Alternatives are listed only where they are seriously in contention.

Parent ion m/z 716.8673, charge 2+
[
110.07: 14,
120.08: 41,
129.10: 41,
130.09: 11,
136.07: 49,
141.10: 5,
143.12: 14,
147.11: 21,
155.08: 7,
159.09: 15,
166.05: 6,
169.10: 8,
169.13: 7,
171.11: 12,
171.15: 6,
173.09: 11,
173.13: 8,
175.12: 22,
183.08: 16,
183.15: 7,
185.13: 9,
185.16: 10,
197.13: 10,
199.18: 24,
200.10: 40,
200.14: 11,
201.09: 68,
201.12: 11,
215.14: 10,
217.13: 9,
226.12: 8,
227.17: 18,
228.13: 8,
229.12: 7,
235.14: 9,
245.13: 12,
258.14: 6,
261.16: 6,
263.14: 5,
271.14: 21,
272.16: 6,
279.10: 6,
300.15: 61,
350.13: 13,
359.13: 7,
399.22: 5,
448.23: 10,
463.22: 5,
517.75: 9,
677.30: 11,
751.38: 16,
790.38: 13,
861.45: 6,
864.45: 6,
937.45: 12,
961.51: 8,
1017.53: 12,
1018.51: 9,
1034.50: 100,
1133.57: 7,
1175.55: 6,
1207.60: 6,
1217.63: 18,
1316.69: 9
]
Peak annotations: 175.12 = y1 +R | 448.23 = y4 +MAA | 677.30 = y6 +ND | 790.38 = y7 +I | 937.45 = y8 +F | 1034.50 = y9 +P | 517.75 = y9++ | 1133.57 = y10 +V | 201.09 = b2 +AE | 300.15 = b3 +V | 399.22 = b4 +V | 183.08 = b2-H2O | 173.09 = a2 | 272.16 = a3 | 120.08 = imm F
Possible identities:
* AEVVPFINDMAAR	99%
Modifications: none
Molecular formula: C63H101N17O19S
Calculated mass: 1431.7180 Da
Precursor error: +1.4 ppm
Explained intensity: 40%
Backbone bonds with an ion: 8 of 12
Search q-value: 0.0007
Observed mass: 1431.720 Da

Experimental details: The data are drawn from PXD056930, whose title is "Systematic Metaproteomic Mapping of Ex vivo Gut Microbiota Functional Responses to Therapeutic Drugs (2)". The study tests how 312 therapeutic compounds affect the metaproteomes of six ex vivo cultured human gut microbiota, looking at functional redundancy and antimicrobial resistance proteins. This deposit holds two label-free runs from the drug-screen plates. The sample: organism: human gut metagenome; material: feces (ex vivo cultured gut microbiota). Protein cleavage by trypsin. Spectra were acquired by HCD fragmentation; the instrument was Orbitrap Exploris 480.